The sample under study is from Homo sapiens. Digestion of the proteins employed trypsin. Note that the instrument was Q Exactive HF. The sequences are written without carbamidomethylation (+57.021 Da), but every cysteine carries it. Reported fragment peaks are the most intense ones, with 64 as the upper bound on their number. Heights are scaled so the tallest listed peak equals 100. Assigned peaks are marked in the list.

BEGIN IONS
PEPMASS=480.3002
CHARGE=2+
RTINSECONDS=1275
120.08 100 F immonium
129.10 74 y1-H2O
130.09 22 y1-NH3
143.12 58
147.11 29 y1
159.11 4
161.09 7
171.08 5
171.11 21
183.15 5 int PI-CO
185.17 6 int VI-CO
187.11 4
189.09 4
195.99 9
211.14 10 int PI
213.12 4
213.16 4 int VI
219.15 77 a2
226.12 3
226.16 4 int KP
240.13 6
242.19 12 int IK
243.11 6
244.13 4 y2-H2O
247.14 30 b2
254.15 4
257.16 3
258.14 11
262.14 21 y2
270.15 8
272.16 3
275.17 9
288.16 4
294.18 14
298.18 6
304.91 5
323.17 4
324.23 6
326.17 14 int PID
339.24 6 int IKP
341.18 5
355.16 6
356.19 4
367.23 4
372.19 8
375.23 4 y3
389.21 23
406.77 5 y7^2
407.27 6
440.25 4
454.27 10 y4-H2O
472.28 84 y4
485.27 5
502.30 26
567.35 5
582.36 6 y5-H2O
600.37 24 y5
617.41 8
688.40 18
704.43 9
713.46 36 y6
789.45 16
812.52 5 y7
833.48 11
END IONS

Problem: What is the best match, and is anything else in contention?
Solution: FVIKPIDK
Confidence: 99%
Probably mixed in: KESPLLFK, 2+, precursor 481.29. Ions: 258.14 b2, 294.18 y2, 407.27 y3, 617.41 y5, 704.43 y6, 833.48 y7